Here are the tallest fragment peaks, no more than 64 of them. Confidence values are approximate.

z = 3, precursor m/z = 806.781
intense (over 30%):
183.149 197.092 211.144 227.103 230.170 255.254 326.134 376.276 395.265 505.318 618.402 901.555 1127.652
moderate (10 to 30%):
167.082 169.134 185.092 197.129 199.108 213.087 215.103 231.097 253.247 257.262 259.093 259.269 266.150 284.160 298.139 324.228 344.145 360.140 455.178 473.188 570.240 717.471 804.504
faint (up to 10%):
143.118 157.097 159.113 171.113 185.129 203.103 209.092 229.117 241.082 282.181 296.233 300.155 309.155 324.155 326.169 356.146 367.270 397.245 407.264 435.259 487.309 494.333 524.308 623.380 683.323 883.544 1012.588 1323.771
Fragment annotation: 143.118 (int. AV-CO) | 157.097 (int. PS-CO) | 167.082 (int. PS-H2O) | 169.134 (int. PV-CO) | 171.113 (int. AV) | 183.149 (int. PI-CO) | 185.092 (int. PS) | 185.129 (int. IA) | 197.092 (b2-H2O) | 197.129 (int. PV) | 199.108 (int. EP-CO) | 203.103 (int. TE-CO) | 209.092 (int. EP-H2O) | 211.144 (int. PI) | 213.087 (int. TE-H2O) | 215.103 (b2) | 227.103 (int. EP) | 229.117 (int. VE) | 230.170 (whole tag) | 231.097 (int. TE) | 241.082 (int. EE-H2O) | 259.093 (int. EE) | 266.150 (int. PSV-H2O) | 284.160 (int. PSV) | 300.155 (int. AVE) | 324.155 (int. PEP) | 324.228 (int. PII) | 326.134 (b3-H2O) | 326.169 (int. VEP) | 344.145 (b3) | 356.146 (int. EEP) | 360.140 (int. TEE) | 376.276 (y1) | 395.265 (int. PIIA) | 397.245 (int. PSVL) | 455.178 (b4-H2O) | 473.188 (b4) | 487.309 (y2-H2O) | 494.333 (int. PIIAV) | 505.318 (y2) | 570.240 (b5) | 618.402 (y3) | 623.380 (int. PIIAVE) | 683.323 (b6) | 717.471 (y4) | 804.504 (y5) | 883.544 (y6-H2O) | 901.555 (y6) | 1012.588 (y7-H2O) | 1127.652 (y8) | 1323.771 (y10)
Best hit: [Acetyl]-ATEEPIIAVEPVPEPSVLEK[TMT6plex]
Confidence in the match: almost certain, 99%
Could also be: none
PTMs: acetylation on the N-terminus and a TMT 6/10/11-plex tag on K20 | Backbone bonds with an ion: 13 of 19 | Source protein: Histone H1 subtype 5 (His5, G8YZG9) | Residues: 2-21 | Protein's organism: Lathyrus oleraceus | Observed mass: 2417.321 Da

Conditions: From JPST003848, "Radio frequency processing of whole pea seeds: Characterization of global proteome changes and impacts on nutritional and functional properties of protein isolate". Material from Lathyrus oleraceus subsp. oleraceus was analysed. Recorded for this sample: material: seed protein isolate. Digest: trypsin. The instrument used was Q Exactive.